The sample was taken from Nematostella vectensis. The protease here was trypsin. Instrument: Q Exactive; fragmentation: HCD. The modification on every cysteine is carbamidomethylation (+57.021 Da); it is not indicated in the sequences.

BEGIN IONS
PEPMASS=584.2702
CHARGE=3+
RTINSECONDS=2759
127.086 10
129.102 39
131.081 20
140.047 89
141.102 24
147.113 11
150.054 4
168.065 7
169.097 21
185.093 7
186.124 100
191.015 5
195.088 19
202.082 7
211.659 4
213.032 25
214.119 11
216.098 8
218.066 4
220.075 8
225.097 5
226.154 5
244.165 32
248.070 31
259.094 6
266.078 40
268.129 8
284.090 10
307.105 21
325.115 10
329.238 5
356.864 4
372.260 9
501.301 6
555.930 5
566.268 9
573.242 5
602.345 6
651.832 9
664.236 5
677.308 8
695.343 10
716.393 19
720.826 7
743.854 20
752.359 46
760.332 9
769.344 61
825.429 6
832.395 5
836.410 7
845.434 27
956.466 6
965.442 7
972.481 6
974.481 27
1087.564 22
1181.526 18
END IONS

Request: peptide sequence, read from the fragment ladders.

The uncharged mass of the precursor at m/z 584.2702 (3+) is 1749.789 Da.

The y-ion series, read from the C-terminus, with a start of 19.018 (water plus a proton):
y1 147.113: +128.095 = K
y2 244.165: +97.052 = P
y3 372.260: +128.095 = K
y4 501.301: +129.041 = E
y5 602.345: +101.044 = T
y6 716.393: +114.048 = N
y7 845.434: +129.041 = E
y8 974.481: +129.047 = E
y9 1087.564: +113.083 = L/I
Last y ion to MH+: 663.23 = an open gap

b ions in order from the N-terminus, measured from a proton (1.007):
b2 248.070: +247.063 = a gap, perhaps C(+57.02) + S
b? 664.236: +416.166 = an open gap

Combined: [gap 247.063][gap 416.166]LEENTEKPK. These steps give only the mass of each gap. Each L may be isoleucine.

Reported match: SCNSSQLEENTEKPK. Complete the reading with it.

Gap 247.063 -> SC[Carbamidomethyl] (247.063)
Gap 416.166 -> NSSQ (416.166)
Its calculated mass is 1749.784 Da, and the precursor gives 1749.789.

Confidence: 99%
Fragment assignments:
y(1)-H2O+: 129.102
y(1)+: 147.113
a(2)+: 220.075
y(2)-H2O+: 226.154
y(2)+: 244.165
b(2)+: 248.070
y(3)+: 372.260
y(4)+: 501.301
y(5)+: 602.345
y(11)++: 651.832
b(6)+: 664.236
y(12)++: 695.343
y(6)+: 716.393
y(13)-NH3++: 743.854
y(13)++: 752.359
y(14)++: 832.395
y(7)+: 845.434
y(8)-H2O+: 956.466
y(8)+: 974.481
y(9)+: 1087.564